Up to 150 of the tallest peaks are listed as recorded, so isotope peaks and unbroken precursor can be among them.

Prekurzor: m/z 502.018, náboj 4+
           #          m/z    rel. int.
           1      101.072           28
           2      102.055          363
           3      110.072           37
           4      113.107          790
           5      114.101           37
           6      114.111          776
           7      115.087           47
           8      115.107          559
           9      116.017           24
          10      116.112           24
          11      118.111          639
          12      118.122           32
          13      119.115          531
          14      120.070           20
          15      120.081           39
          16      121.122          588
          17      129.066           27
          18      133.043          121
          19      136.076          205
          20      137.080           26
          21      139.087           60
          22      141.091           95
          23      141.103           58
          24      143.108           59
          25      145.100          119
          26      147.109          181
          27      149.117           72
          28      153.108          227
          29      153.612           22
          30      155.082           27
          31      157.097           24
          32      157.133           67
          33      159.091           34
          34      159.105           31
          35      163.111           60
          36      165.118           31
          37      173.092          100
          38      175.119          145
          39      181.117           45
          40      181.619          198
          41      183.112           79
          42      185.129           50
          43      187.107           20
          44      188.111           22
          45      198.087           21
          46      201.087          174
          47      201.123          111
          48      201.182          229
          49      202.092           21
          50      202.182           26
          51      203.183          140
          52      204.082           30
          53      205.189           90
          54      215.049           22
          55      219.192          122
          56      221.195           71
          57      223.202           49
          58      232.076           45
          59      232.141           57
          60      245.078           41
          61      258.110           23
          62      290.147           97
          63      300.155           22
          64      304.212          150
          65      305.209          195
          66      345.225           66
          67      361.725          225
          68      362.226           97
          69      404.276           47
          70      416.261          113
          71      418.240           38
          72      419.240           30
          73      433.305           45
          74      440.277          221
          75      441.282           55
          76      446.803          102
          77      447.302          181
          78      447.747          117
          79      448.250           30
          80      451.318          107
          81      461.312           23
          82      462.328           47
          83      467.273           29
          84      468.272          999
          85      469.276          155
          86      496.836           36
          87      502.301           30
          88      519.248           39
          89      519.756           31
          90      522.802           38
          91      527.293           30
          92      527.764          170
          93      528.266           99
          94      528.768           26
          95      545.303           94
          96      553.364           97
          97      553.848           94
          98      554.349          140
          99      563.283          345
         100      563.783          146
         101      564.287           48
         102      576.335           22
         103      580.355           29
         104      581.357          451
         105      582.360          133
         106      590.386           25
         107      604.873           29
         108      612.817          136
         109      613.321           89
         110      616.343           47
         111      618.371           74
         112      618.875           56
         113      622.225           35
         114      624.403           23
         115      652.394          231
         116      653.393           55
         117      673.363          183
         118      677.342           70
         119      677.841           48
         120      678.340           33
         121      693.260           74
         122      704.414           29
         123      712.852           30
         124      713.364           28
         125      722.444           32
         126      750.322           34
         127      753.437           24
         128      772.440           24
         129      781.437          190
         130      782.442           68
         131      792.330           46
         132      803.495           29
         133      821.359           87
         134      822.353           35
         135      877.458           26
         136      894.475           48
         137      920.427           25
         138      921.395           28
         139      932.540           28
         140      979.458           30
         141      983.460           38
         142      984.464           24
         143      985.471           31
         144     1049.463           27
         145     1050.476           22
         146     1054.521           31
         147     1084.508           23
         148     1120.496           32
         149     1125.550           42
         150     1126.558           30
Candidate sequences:
1. (itraq8)-YLAEVAC(cam)GDDRK(itraq8)	99%
Modifications: an iTRAQ 8-plex tag on the N-terminus, carbamidomethylation on C7 and an iTRAQ 8-plex tag on K12; Formula: C72[13C]14H141N23[15N]2O27S; Bond coverage: 10 of 11; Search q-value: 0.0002; Measured neutral mass: 2004.043 Da; Residues whose order the peaks leave open: G8-D9
Explained peaks: 102.055 is imm(E), 113.107 is tag reporter, 114.111 is tag reporter, 115.107 is tag reporter, 116.112 is tag reporter, 118.111 is tag reporter, 118.122 is tag reporter, 119.115 is tag reporter, 121.122 is tag reporter, 133.043 is imm(C(cam)), 136.076 is imm(Y), 137.080 is imm(Y) iso1, 300.155 is internal-AEV, 304.212 is y2^2, 305.209 is intact tag, 361.725 is y3^2, 362.226 is y3^2 iso1, 433.305 is y1-18, 440.277 is a1, 441.282 is a1 iso1, 447.747 is y5^2, 448.250 is y5^2 iso1, 451.318 is y1, 468.272 is b1, 469.276 is b1 iso1, 519.248 is y6-17^2, 527.764 is y6^2, 528.266 is y6^2 iso1, 528.768 is y6^2 iso2, 553.364 is a2, 563.283 is y7^2, 563.783 is y7^2 iso1, 564.287 is y7^2 iso2, 581.357 is b2, 582.360 is b2 iso1, 590.386 is y2-17, 612.817 is y8^2, 613.321 is y8^2 iso1, 624.403 is a3, 652.394 is b3, 653.393 is b3 iso1, 677.342 is y9^2, 677.841 is y9^2 iso1, 678.340 is y9^2 iso2, 712.852 is y10^2, 722.444 is y3, 753.437 is a4, 781.437 is b4, 782.442 is b4 iso1, 877.458 is y5-17, 1054.521 is y6, 1125.550 is y7, 1126.558 is y7 iso1

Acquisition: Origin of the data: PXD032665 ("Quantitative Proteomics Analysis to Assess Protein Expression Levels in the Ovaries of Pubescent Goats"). Species: Capra hircus. Experimental condition: strain: Anhui white goat; material: ovary; itraq mix: prepubertal and pubertal ovaries. The proteins had been digested by trypsin. Note that the instrument was Q Exactive HF.